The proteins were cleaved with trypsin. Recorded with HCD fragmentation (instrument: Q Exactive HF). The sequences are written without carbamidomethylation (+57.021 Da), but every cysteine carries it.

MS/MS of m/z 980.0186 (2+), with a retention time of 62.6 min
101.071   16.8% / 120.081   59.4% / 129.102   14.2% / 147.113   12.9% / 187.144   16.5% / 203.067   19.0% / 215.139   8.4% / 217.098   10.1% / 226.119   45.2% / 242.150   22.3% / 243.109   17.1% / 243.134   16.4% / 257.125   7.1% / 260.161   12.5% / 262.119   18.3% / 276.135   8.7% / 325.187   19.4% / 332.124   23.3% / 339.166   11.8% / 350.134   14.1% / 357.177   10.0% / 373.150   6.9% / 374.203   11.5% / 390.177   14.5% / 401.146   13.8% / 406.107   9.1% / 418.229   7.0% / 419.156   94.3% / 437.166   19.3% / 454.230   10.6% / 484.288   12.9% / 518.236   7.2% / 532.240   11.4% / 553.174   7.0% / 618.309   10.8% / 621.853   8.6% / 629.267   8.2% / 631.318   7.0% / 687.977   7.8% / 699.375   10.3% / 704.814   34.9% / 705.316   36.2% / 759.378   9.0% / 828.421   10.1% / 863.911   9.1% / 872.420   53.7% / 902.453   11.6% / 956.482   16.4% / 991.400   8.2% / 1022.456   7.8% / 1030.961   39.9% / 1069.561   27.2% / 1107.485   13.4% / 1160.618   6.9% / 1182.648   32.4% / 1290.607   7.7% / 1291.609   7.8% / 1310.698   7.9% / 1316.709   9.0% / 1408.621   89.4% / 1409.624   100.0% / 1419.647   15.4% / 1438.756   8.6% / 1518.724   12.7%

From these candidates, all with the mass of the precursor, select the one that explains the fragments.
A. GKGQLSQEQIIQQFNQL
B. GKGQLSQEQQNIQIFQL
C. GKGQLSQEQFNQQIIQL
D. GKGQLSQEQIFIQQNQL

Answer: A

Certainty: 0.99
What each peak is: Imm-Q at 101.07, Imm-F at 120.08, b3-NH3+ at 226.12, y2-H2O+ at 242.15, y2-NH3+ at 243.13, y2+ at 260.16, y3-NH3+ at 357.18, y3+ at 374.20, internal QFN at 390.18, b5+ at 484.29, internal QQFN at 518.24, b7+ at 699.38, b8+ at 828.42, b9+ at 956.48, b10+ at 1069.56, b11+ at 1182.65, b12+ at 1310.70, b13+ at 1438.76